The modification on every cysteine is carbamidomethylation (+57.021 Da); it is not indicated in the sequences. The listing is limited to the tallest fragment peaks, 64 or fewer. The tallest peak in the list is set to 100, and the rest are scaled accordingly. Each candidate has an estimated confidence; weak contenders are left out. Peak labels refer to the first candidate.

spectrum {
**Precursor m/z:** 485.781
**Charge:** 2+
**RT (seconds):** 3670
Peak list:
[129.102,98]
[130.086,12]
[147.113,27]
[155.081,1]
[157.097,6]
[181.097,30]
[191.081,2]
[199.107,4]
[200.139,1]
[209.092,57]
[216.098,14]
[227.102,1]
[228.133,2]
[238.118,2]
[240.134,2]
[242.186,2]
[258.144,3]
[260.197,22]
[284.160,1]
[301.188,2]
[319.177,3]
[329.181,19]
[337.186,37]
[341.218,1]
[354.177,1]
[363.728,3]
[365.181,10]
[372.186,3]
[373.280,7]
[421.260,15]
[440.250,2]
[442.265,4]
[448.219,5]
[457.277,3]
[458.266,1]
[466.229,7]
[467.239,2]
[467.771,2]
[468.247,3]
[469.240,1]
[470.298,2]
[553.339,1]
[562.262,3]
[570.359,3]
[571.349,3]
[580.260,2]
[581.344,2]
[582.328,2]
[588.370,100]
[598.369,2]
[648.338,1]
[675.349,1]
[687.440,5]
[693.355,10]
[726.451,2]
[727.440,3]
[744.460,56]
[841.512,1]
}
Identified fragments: 147.113 is y1 +K, 260.197 is y2 +L, 373.280 is y3 +I, 588.370 is y5 +TN, 687.440 is y6 +V, 744.460 is y7 +G, 841.512 is y8 +P, 421.260 is y8^2, 227.102 is b2 +EP, 129.102 is y1-18, 130.086 is y1-17, 242.186 is y2-18, 470.298 is y4-17, 570.359 is y5-18, 571.349 is y5-17, 726.451 is y7-18, 727.440 is y7-17, 363.728 is y7-18^2, 209.092 is b2-18, 365.181 is b4-18, 466.229 is b5-18, 693.355 is b7-18, 199.107 is a2, 155.081 is PG internal, 157.097 is GV internal, 200.139 is NI-28 internal, 216.098 is TN internal, 228.133 is NI internal, 240.134 is GVT-18 internal, 258.144 is GVT internal, 329.181 is TNI internal, 341.218 is NIL internal, 372.186 is GVTN internal, 442.265 is TNIL internal, 469.240 is PGVTN internal
Top candidate: EPGVTNILK, 99%
Explained intensity: 82%
Bonds covered: 7 of 8
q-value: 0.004
Termini: one end was not made by the enzyme
Stretches of unproven order: T5-N6

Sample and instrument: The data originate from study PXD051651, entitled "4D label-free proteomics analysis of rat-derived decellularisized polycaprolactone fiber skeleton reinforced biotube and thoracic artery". Species: Rattus norvegicus. The digestion used trypsin. How were the spectra acquired? On Orbitrap Fusion, using HCD.